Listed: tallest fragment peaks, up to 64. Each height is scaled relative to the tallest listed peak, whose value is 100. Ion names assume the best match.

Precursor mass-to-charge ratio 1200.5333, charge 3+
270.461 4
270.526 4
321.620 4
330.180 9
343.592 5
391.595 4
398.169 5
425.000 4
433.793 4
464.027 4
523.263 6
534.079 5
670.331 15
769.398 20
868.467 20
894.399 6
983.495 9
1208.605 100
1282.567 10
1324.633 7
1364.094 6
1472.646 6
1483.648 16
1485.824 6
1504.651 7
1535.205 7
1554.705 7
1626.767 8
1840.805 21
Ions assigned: y4+ = 523.263, y5+ = 670.331, y6+ = 769.398, y7+ = 868.467, y8+ = 983.495, y10+ = 1208.605, y12+ = 1483.648, y13+ = 1554.705, y17+ = 1840.805, y24++ = 1282.567, y25++ = 1364.094, b3-H2O+ = 330.180, internal-SFY = 398.169
Proposed peptides:
1) ISFYM[+15.9949]TNYGEEGTHIGSAAAC[+57.0215]DPQDVVFGQYR | 90%
PTMs: oxidation on M5 and carbamidomethylation on C21
Chemical formula: C157H227N41O53S2
Monoisotopic mass: 3598.5769 Da
Intensity explained: 74%
Observed mass: 3598.578 Da
Order not shown by the fragments: I1-N7, G9-I15, G16-A19, C21-D22, P23-Q24, G29-R32

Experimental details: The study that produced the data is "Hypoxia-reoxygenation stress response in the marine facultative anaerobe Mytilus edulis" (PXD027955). The sample was sourced from Mytilus edulis. Sample conditions: material: digestive gland mitochondria; extract: phosphoprotein enrichment; treatment: normoxic control. Digestion was done with trypsin. Instrument: Q Exactive.